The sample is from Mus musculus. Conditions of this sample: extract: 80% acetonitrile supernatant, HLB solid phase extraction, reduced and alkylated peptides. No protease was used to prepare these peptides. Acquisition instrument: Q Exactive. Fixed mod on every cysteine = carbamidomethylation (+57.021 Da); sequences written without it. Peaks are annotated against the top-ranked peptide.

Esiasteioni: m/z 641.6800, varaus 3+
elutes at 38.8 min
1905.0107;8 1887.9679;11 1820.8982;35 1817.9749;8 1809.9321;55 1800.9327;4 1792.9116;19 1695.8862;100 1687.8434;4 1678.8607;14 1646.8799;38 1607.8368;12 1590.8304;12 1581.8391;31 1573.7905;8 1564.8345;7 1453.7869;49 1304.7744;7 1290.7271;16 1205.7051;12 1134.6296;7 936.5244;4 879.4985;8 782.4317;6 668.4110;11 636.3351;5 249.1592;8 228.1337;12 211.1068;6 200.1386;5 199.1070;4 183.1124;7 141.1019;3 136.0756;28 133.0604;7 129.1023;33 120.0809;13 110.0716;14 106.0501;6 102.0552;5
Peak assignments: {"y(1) +S": 106.0501, "y(6)": 668.4110, "y(8) +PN": 879.4985, "y(9) +G": 936.5244, "y(11) +PT": 1134.6296, "y(12) +R": 1290.7271, "y(13) +Y": 1453.7869, "y(14) +Q": 1581.8391, "y(15) +N": 1695.8862, "y(16) +N": 1809.9321, "b(2) +LN": 228.1337, "b(14)": 1607.8368, "b(16) +PL": 1817.9749, "y(15)-NH3": 1678.8607, "y(16)-NH3": 1792.9116, "b(2)-NH3": 211.1068, "b(16)-NH3": 1800.9327, "a(2)": 200.1386, "PT internal": 199.1070, "imm Y": 136.0756}
Proposed peptide: LNNQYRPTGPNPRVPLS
Conf.: very strong, 99%
Modified residues: none; Elemental formula: C84H135N27O25; Bonds covered: 11 of 16; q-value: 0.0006; Organism: Mus musculus; Order taken from the database: P7-T8, P10-N11, P12-V14, P15-L16